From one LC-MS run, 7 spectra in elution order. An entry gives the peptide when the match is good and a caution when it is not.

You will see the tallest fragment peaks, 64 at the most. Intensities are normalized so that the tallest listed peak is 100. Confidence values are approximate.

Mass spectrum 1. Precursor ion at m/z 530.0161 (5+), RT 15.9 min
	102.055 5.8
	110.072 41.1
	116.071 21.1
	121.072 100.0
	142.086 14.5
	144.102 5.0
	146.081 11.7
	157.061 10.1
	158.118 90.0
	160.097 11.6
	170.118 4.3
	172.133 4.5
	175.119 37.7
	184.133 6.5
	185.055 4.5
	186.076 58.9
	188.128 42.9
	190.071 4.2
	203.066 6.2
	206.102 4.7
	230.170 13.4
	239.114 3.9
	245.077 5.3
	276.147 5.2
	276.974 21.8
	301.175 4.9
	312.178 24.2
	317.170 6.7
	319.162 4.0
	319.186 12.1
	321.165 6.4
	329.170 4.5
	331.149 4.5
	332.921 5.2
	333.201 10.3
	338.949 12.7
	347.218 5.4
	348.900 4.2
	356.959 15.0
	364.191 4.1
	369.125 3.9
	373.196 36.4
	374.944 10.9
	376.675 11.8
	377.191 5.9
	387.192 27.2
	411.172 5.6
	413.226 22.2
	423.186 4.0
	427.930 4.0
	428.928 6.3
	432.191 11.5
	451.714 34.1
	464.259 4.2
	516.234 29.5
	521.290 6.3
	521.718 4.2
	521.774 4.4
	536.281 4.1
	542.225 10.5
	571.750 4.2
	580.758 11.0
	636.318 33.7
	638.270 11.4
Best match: (+229.16)-YQDHEEEDDGDSDEDSHTHR isolated at M+1
Reliability: more likely than not
Close rivals: (+229.16)-YQDHEEEN(+0.98)DGDSDEDSHTHR isolated at M+1 (less likely)
Labelled peaks under the best match: 175.119 [y1] | 312.178 [y2] | 413.226 [y3] | 319.162 [y5^2+] | 376.675 [y6^2+] | 542.225 [y9^2+] | 521.290 [b2] | 636.318 [b3] | 387.192 [b4^2+] | 451.714 [b5^2+] | 516.234 [b6^2+] | 580.758 [b7^2+] | 638.270 [b8^2+] | 432.191 [y7-18^2+] | 571.750 [b7-18^2+] | 102.055 [imm E] | 110.072 [imm H] | 230.170 [cleaved tag]

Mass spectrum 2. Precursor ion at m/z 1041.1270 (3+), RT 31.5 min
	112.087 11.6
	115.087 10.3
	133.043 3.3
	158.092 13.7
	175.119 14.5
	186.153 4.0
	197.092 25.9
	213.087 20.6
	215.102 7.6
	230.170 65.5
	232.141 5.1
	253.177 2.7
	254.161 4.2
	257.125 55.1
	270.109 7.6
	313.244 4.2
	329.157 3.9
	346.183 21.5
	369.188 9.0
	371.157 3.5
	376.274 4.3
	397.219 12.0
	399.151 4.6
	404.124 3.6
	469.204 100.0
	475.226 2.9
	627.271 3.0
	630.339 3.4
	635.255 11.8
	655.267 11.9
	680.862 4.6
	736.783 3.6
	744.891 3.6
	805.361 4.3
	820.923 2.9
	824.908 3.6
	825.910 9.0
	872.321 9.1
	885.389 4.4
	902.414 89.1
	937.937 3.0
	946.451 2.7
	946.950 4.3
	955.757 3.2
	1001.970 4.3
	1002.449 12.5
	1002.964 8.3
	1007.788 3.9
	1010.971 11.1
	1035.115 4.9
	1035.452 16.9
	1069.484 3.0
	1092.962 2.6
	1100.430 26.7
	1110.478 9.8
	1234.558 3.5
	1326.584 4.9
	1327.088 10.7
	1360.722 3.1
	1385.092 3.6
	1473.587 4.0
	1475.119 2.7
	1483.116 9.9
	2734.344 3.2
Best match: (+229.16)-RPDGEGC(+57.02)IDENEC(+57.02)QTK(+100.02)PGIC(+57.02)ENGR isolated at M+1
Reliability: about even
Close rivals: none close
Labelled peaks: 175.119 [y1] | 232.141 [y2] | 346.183 [y3] | 475.226 [y4] | 635.255 [y5] | 805.361 [y7] | 902.414 [y8] | 158.092 [y1-17] | 329.157 [y3-17] | 885.389 [y8-17] | 1234.558 [b19-18^2+] | 1035.115 [p-17^3+] | 270.109 [internal PDG] | 399.151 [internal PDGE] | 404.124 [internal NEC(+57.02)] | 112.087 [imm R-17] | 133.043 [imm C(cam)] | 230.170 [cleaved tag] | 1035.452 [p-17^3+ isotope]

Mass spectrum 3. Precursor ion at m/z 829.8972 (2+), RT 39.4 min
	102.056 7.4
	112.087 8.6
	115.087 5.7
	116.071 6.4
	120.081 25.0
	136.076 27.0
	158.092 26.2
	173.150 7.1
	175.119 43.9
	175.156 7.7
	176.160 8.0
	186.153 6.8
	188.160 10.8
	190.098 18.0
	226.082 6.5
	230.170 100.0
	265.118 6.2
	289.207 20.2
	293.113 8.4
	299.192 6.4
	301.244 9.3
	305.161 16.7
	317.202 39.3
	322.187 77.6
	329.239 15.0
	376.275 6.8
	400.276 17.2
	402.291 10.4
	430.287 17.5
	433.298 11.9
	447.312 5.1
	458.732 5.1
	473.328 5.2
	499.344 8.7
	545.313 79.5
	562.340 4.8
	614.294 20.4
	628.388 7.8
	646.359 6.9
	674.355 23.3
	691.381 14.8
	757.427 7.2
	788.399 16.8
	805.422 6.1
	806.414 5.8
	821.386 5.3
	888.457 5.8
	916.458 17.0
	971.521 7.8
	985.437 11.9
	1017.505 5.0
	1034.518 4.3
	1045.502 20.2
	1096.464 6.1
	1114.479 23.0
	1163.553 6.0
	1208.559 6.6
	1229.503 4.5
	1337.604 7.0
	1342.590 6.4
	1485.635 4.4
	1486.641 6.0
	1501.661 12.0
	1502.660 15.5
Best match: (+229.16)-SLDENQEYEFR
Reliability: almost certain
Close rivals: none close
Mods: a TMT 6/10/11-plex tag on the N-terminus; Calculated mass: 1657.7787 Da; Share of listed intensity explained: 72%
Labelled peaks: 175.119 [y1] | 322.187 [y2] | 614.294 [y4] | 985.437 [y7] | 1114.479 [y8] | 1229.503 [y9] | 1342.590 [y10] | 317.202 [b1] | 430.287 [b2] | 545.313 [b3] | 674.355 [b4] | 788.399 [b5] | 916.458 [b6] | 1045.502 [b7] | 1208.559 [b8] | 1337.604 [b9] | 158.092 [y1-17] | 305.161 [y2-17] | 1096.464 [y8-18] | 289.207 [a1] | 402.291 [a2] | 646.359 [a4] | 888.457 [a6] | 1017.505 [a7] | 821.386 [p-17^2+] | 265.118 [internal EY-28] | 293.113 [internal EY] | 102.056 [imm E] | 112.087 [imm R-17] | 120.081 [imm F] | 136.076 [imm Y] | 230.170 [cleaved tag]

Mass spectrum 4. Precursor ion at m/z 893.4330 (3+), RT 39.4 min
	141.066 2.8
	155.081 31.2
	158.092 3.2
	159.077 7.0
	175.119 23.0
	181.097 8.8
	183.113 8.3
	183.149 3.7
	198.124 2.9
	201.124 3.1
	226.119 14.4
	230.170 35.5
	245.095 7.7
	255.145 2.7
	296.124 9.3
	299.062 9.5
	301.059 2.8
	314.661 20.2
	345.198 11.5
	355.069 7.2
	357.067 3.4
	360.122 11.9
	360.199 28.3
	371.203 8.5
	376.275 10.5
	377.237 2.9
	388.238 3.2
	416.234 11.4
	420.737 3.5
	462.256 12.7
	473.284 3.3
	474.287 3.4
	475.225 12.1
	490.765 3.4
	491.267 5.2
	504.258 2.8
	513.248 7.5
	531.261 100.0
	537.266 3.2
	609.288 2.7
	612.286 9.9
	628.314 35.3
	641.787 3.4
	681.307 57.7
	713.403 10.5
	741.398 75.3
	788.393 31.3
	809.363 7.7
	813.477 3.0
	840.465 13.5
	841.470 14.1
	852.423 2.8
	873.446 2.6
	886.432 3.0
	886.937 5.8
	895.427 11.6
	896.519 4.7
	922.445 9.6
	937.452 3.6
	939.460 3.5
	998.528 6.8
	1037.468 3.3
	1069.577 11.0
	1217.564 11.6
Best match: unidentified

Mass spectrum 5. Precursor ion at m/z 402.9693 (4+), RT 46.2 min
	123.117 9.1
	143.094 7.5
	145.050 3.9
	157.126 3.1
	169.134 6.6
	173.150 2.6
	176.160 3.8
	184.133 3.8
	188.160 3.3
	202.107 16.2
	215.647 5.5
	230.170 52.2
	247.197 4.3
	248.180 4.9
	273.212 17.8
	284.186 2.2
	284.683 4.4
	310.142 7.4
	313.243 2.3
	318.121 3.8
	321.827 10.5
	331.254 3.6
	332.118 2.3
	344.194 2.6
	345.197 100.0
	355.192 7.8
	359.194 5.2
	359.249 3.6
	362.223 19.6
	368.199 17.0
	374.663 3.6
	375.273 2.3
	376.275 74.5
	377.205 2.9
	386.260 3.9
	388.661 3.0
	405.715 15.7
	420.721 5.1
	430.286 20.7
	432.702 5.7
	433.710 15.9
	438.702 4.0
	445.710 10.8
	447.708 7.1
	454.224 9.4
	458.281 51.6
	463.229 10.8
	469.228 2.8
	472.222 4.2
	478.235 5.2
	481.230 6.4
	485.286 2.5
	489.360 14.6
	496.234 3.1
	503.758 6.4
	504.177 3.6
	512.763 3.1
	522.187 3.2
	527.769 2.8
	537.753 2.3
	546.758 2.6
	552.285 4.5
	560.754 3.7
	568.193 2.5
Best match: (+229.16)-DIPVDSPELK(+229.16) with a calcium ion in place of two protons (+37.947 Da); the site is not settled
Reliability: highly likely
Close rivals: none close
Labelled peaks: 376.275 [y1] | 489.360 [y2] | 377.205 [y4^2+] | 420.721 [y5^2+] | 478.235 [y6^2+] | 527.769 [y7^2+] | 345.197 [b1] | 458.281 [b2] | 359.249 [y1-17] | 368.199 [y4-18^2+] | 469.228 [y6-18^2+] | 430.286 [a2] | 230.170 [cleaved tag]

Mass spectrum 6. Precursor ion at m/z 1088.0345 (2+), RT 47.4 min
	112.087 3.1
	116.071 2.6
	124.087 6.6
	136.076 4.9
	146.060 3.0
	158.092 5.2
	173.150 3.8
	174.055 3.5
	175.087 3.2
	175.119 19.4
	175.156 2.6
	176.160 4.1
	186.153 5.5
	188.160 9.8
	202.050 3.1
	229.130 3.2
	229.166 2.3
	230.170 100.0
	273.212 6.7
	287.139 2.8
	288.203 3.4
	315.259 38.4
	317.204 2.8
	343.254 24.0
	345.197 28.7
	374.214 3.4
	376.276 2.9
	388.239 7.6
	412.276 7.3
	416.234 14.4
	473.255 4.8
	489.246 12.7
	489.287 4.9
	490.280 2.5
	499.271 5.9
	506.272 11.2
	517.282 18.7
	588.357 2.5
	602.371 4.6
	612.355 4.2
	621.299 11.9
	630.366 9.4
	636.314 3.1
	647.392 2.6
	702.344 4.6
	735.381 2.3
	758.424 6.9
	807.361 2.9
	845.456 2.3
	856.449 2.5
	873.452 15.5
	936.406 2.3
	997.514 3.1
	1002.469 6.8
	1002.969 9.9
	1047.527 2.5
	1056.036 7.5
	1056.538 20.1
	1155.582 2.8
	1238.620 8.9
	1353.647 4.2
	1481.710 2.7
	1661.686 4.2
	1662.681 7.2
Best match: (+229.16)-DATLQDM(+15.99)GTYVVM(+31.99)VGAAR
Reliability: highly likely
Close rivals: none close
Mods: a TMT 6/10/11-plex tag on the N-terminus, oxidation on M7 and dioxidation on M13; Calculated mass: 2174.0550 Da; Share of listed intensity explained: 56%
Labelled peaks: 175.119 [y1] | 374.214 [y4] | 636.314 [y6] | 735.381 [y7] | 997.514 [y9] | 1155.582 [y11] | 345.197 [b1] | 416.234 [b2] | 517.282 [b3] | 630.366 [b4] | 758.424 [b5] | 873.452 [b6] | 158.092 [y1-17] | 229.130 [y2-17] | 1238.620 [y12-64] | 1353.647 [y13-64] | 1481.710 [y14-64] | 499.271 [b3-18] | 612.355 [b4-18] | 1002.469 [b7-18] | 317.204 [a1] | 388.239 [a2] | 489.287 [a3] | 602.371 [a4] | 845.456 [a6] | 1056.036 [p-64^2+] | 112.087 [imm R-17] | 136.076 [imm Y] | 230.170 [cleaved tag]

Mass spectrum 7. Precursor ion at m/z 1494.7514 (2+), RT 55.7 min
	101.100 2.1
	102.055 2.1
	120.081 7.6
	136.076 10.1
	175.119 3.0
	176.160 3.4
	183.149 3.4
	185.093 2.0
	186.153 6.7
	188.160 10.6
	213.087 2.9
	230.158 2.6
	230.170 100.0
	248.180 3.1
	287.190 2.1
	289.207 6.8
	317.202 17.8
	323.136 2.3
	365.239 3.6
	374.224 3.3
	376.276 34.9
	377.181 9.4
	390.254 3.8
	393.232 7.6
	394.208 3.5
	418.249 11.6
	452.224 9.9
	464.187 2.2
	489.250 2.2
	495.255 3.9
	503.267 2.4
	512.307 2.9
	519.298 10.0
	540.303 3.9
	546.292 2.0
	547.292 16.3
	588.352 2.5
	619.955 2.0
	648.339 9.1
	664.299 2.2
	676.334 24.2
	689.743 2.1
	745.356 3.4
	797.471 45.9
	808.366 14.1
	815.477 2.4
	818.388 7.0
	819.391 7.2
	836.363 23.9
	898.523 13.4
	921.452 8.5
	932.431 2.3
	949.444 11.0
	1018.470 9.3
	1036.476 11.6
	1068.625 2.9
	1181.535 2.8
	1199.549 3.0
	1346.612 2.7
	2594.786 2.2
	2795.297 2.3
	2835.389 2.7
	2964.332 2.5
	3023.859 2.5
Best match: (+229.16)-STEEC(+57.02)LSYFGVSETTGLTPD(-18.01)QVK(+229.16)
Reliability: highly likely
Close rivals: none close
Mods: a TMT 6/10/11-plex tag on the N-terminus, carbamidomethylation on C5, dehydration on D20 and a TMT 6/10/11-plex tag on K23; Calculated mass: 2987.4840 Da; Share of listed intensity explained: 74%
Labelled peaks: 376.276 [y1] | 797.471 [y5] | 898.523 [y6] | 1068.625 [y8] | 317.202 [b1] | 418.249 [b2] | 547.292 [b3] | 676.334 [b4] | 836.363 [b5] | 949.444 [b6] | 1036.476 [b7] | 1199.549 [b8] | 1346.612 [b9] | 1018.470 [b7-18] | 1181.535 [b8-18] | 289.207 [a1] | 390.254 [a2] | 519.298 [a3] | 648.339 [a4] | 808.366 [a5] | 921.452 [a6] | 323.136 [internal PD(-18.01)Q] | 102.055 [imm E] | 120.081 [imm F] | 136.076 [imm Y] | 230.170 [cleaved tag]

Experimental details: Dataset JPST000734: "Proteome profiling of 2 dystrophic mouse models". Derived from Mus musculus. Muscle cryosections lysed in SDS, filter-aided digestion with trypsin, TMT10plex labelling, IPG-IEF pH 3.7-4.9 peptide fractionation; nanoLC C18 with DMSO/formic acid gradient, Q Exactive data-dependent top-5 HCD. The sample: strain: C57BL/6 background; material: tibialis anterior muscle; health: mixed: healthy and Duchenne muscular dystrophy models; time: 16 weeks of age; multiplexed genotypes: wild type, mdx, mdx52 (3 mice each); fraction: IEF fraction 15. Protease used: trypsin. Peptides were fragmented with HCD and the spectra were recorded on Q Exactive.